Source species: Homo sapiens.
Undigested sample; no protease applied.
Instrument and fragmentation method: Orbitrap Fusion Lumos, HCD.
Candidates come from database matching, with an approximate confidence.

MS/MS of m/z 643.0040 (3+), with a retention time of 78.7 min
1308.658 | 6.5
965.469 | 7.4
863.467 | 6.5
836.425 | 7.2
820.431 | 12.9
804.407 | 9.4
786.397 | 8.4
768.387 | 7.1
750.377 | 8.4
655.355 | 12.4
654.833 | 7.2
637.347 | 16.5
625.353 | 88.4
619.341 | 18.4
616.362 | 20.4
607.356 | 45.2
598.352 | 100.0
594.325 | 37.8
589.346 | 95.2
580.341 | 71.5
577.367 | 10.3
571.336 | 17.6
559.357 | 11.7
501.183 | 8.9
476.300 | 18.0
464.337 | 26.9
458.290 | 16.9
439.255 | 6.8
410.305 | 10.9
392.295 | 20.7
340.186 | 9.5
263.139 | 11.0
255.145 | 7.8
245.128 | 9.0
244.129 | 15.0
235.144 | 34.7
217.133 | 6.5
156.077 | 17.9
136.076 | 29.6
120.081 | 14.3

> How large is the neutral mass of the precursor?
First m/z − 1.00728, then × 3: 1925.990 Da.

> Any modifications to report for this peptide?
Negative.

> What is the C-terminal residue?
H, histidine.

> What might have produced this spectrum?
YVSGVLPFVENQPELVH
ID confidence: near certain, 99%

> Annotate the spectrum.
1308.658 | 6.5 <y11>
965.469 | 7.4 <y8>
863.467 | 6.5 <b8>
836.425 | 7.2 <y7>
820.431 | 12.9 <?>
804.407 | 9.4 <?>
786.397 | 8.4 <?>
768.387 | 7.1 <?>
750.377 | 8.4 <?>
655.355 | 12.4 <?>
654.833 | 7.2 <y11^2>
637.347 | 16.5 <?>
625.353 | 88.4 <?>
619.341 | 18.4 <b6>
616.362 | 20.4 <?>
607.356 | 45.2 <?>
598.352 | 100.0 <?>
594.325 | 37.8 <y5>
589.346 | 95.2 <?>
580.341 | 71.5 <?>
577.367 | 10.3 <?>
571.336 | 17.6 <?>
559.357 | 11.7 <?>
501.183 | 8.9 <?>
476.300 | 18.0 <?>
464.337 | 26.9 <?>
458.290 | 16.9 <?>
439.255 | 6.8 <internal PELV>
410.305 | 10.9 <?>
392.295 | 20.7 <?>
340.186 | 9.5 <internal PEL>
263.139 | 11.0 <b2>
255.145 | 7.8 <y2>
245.128 | 9.0 <b2-H2O>
244.129 | 15.0 <internal VSG>
235.144 | 34.7 <a2>
217.133 | 6.5 <?>
156.077 | 17.9 <y1>
136.076 | 29.6 <Y immonium>
120.081 | 14.3 <F immonium>

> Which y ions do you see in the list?
y1, y2, y5, y7, y8 and y11.

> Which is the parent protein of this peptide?
Ankyrin repeat domain-containing protein 46 (ANKRD46, Q86W74), residues 212 to 228.

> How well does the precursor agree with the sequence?
That is an error of +0.8 ppm, since the calculated m/z is 643.0035.